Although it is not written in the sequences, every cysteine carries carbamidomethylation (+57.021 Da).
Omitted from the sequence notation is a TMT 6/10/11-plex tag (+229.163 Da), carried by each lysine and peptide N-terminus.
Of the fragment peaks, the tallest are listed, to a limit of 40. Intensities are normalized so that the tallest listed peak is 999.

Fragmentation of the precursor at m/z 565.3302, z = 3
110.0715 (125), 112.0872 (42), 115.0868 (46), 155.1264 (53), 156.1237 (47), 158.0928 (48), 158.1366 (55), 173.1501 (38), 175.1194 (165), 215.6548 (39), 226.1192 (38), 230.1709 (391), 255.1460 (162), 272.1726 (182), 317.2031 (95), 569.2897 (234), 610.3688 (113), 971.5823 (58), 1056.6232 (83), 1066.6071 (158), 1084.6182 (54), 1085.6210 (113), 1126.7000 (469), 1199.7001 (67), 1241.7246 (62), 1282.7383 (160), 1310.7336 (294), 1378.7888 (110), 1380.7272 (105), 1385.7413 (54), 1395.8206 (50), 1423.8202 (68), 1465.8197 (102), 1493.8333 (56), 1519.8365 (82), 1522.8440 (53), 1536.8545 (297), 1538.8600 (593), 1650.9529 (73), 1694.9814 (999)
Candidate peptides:
1. SHDGKTPQLPR | very high, 99%
Modifications: only the fixed ones
Molecular formula: C68[13C]8H126N20[15N]2O21
Calculated monoisotopic mass: 1692.9677 Da
Precursor mass error: +0.6 ppm
Matched intensity: 31%
From protein: Myelin expression factor 2 (MYEF2, Q9P2K5)
Protein positions: 319-329
Taxon: Homo sapiens
Neutral mass: 1692.969 Da
Fragment annotation:
110.0715	imm H
112.0872	imm R-NH3
158.0928	y1-NH3
175.1194	y1
230.1709	intact tag
255.1460	y2-NH3
272.1726	y2
317.2031	b1
569.2897	b3
610.3688	y5
1056.6232	a6
1066.6071	b6-H2O
1084.6182	b6

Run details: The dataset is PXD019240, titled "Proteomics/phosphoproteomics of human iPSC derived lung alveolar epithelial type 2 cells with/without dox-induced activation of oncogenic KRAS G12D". The sample under study is from Homo sapiens. Sample details: strain: iPSC line with NKX2-1 GFP and SFTPC tdTomato reporters; material: iPSC-derived alveolar epithelial type 2 cells; genotype: doxycycline-inducible KRAS G12D in AAVS1; extract: whole proteome; tmt mix: doxycycline vs vehicle. enzyme=trypsin. The data come from Q Exactive HF-X. Fragment peaks have been charge-reduced to 1+ wherever their charge could be determined.